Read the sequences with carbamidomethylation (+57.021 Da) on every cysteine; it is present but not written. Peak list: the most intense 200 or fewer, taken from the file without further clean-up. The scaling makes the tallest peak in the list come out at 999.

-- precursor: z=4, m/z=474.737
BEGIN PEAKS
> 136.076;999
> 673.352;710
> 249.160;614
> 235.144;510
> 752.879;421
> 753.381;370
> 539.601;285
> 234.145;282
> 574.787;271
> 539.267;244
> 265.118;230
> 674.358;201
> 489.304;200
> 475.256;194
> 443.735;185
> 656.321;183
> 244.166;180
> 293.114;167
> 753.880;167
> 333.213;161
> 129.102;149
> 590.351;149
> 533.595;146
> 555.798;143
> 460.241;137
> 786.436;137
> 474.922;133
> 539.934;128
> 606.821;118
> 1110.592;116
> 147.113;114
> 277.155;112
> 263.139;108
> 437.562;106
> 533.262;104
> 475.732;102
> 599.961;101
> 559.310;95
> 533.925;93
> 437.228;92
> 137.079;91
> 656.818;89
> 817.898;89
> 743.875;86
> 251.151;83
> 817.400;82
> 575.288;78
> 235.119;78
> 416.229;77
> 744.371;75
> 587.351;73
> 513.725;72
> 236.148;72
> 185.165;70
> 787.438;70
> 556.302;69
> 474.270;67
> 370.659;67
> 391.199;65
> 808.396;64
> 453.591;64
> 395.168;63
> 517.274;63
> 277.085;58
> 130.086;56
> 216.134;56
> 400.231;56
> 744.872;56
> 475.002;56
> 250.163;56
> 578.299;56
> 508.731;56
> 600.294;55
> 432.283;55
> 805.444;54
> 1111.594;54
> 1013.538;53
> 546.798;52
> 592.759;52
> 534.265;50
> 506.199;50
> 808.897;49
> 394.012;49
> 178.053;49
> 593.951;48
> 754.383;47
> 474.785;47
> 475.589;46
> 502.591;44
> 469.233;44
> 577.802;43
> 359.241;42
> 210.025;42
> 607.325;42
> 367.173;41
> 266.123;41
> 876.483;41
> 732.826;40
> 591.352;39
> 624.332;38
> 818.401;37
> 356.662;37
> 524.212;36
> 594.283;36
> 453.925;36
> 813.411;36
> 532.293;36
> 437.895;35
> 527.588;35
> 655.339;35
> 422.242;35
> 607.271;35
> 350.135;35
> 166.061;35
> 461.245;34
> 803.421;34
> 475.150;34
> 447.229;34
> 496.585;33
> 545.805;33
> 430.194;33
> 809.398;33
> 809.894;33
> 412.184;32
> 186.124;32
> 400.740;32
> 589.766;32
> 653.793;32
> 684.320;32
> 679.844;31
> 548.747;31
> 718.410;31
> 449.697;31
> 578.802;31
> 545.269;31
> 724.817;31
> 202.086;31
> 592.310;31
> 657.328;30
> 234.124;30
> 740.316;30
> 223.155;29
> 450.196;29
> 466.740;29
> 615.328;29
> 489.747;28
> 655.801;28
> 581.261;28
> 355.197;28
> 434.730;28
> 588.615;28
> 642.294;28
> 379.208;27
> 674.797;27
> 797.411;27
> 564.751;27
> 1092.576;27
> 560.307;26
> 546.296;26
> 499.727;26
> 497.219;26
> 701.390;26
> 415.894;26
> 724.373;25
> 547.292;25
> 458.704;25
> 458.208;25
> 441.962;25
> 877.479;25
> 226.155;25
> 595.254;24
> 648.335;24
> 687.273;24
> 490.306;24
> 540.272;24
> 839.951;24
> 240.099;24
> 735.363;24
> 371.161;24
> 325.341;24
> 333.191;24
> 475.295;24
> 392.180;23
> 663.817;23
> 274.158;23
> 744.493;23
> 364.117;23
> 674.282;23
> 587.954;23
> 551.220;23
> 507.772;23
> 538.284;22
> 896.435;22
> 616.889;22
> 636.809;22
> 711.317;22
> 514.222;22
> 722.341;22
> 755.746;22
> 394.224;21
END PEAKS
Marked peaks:
147.113 y1
234.145 y2
333.213 y3
432.283 y4
489.304 y5
590.351 y6
718.410 y7
805.444 y8
876.483 y9
1013.538 y10
1110.592 y11
555.798 y11(2+)
624.332 y12(2+)
724.373 y14(2+)
752.879 y15(2+)
817.400 y16(2+)
545.269 y16(3+)
263.139 b2
392.180 b3
589.766 b11(2+)
653.793 b12(2+)
732.826 b14(2+)
129.102 y1-H2O
130.086 y1-NH3
216.134 y2-H2O
701.390 y7-NH3
394.224 y8-H2O(2+)
1092.576 y11-H2O
546.798 y11-H2O(2+)
615.328 y12-H2O(2+)
679.844 y13-H2O(2+)
743.875 y15-H2O(2+)
808.396 y16-H2O(2+)
235.144 a2
350.135 internal YEG
395.168 internal GAEH
136.076 imm. Y
137.079 imm. Y isotope
236.148 a2 isotope
490.306 y5 isotope
556.302 y11(2+) isotope
591.352 y6 isotope
744.371 y15-H2O(2+) isotope
744.872 y15-H2O(2+) 2nd isotope
753.381 y15(2+) isotope
753.880 y15(2+) 2nd isotope
754.383 y15(2+) 3rd isotope
808.897 y16-H2O(2+) isotope
809.398 y16-H2O(2+) 2nd isotope
809.894 y16-H2O(2+) 3rd isotope
817.898 y16(2+) isotope
818.401 y16(2+) 2nd isotope
1111.594 y11 isotope
Putative peptide: VYEGAEHPHASQTGVVSK [near certain]
Modified residues: none
Formula: C82H126N24O28
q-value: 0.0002
From protein: Large ribosomal subunit protein uL13 (rplM, Q3ZZP3)
Organism: Dehalococcoides mccartyi
Apparently also in the isolation window: YLNVSEPK [z=2] - y2 244.166, b2 277.155, b3 391.199, y4 460.241, y5 559.310, y6 673.352, y7 786.436

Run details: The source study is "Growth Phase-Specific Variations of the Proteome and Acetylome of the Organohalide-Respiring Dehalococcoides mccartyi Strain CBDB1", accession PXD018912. The sample was prepared from Dehalococcoides mccartyi CBDB1. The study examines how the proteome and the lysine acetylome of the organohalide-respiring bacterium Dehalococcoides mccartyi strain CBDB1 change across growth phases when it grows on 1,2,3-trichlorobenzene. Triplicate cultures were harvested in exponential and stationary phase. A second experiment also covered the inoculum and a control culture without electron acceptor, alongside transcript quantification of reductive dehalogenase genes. Urea lysis with freeze/thaw and sonication, DTT/IAA, trypsin digestion, C18 desalting; acetyl-lysine peptides enriched with PTMScan antibody beads; nanoLC C18 100 min gradient, Orbitrap Fusion or Q Exactive HF, HCD data-dependent acquisition. Recorded for this sample: strain: CBDB1; material: cells; medium: carbonate-buffered synthetic medium with acetate, hydrogen and 1,2,3-trichlorobenzene. enzyme=trypsin.